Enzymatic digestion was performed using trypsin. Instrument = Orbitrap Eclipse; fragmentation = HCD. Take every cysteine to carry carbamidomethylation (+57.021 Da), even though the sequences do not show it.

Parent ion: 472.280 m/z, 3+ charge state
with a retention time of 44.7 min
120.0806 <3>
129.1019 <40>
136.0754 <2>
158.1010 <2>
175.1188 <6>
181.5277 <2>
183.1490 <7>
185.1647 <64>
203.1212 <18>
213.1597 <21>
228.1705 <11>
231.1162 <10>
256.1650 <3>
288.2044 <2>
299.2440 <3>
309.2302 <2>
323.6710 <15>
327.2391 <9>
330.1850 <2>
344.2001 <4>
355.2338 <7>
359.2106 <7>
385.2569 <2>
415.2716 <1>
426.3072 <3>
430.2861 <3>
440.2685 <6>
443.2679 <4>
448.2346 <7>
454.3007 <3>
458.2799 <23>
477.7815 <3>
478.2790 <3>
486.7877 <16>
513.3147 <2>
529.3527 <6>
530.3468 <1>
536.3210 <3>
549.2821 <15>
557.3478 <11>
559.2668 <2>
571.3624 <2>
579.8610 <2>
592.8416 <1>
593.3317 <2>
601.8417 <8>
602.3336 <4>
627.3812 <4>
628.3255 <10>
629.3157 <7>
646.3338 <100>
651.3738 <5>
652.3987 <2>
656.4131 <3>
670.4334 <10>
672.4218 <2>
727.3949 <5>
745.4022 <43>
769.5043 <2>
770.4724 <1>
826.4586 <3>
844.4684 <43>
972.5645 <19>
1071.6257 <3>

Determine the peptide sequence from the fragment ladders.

The precursor's neutral mass is 1413.818 Da, given m/z 472.280 and charge 3+.

With water plus a proton (19.018) as the starting point, the y ladder from the C-terminus reads:
y1 175.1188: +156.1010 = R
y2 288.2044: +113.0856 = L/I
y3 448.2346: +160.0302 = C(+57.02)
y4 549.2821: +101.0475 = T
y5 646.3338: +97.0517 = P
y6 745.4022: +99.0684 = V
y7 844.4684: +99.0662 = V
y8 972.5645: +128.0961 = K
y9 1071.6257: +99.0612 = V
MH+ minus the last y ion: 343.20 = a gap of unknown composition

b fragments, read from the N-terminus, starting with one proton (1.007):
b2 213.1597: +212.1524 = perhaps L/I + V (order unknown)
b3 344.2001: +131.0404 = M
b4 443.2679: +99.0678 = V
b5 571.3624: +128.0945 = K
b6 670.4334: +99.0710 = V
b7 769.5043: +99.0709 = V

Partial sequence: <212.1524>MVKVVPTCLR. Mass does not tell L from I, so L stands for either.

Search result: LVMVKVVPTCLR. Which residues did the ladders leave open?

Gap 212.1524 -> LV (212.152)
Its calculated mass is 1413.820 Da, and the precursor gives 1413.818.

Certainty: almost certain
Peak identities: y1 (175.1188); a2 (185.1647); internal-VM-CO (203.1212); b2 (213.1597); internal-VK (228.1705); internal-VM (231.1162); y2 (288.2044); y5^2+ (323.6710); internal-VKV (327.2391); internal-VMV (330.1850); b3 (344.2001); internal-MVK (359.2106); b7^2+ (385.2569); a4 (415.2716); internal-VKVV (426.3072); b4 (443.2679); y3 (448.2346); internal-VMVK (458.2799); y8-H2O^2+ (477.7815); y8-NH3^2+ (478.2790); y8^2+ (486.7877); y9^2+ (536.3210); y4 (549.2821); b5 (571.3624); y10-H2O^2+ (592.8416); y10-NH3^2+ (593.3317); y10^2+ (601.8417); y5-H2O (628.3255); y5 (646.3338); y11^2+ (651.3738); b6 (670.4334); y6-H2O (727.3949); y6 (745.4022); b7 (769.5043); y7-H2O (826.4586); y7 (844.4684); y8 (972.5645); y9 (1071.6257)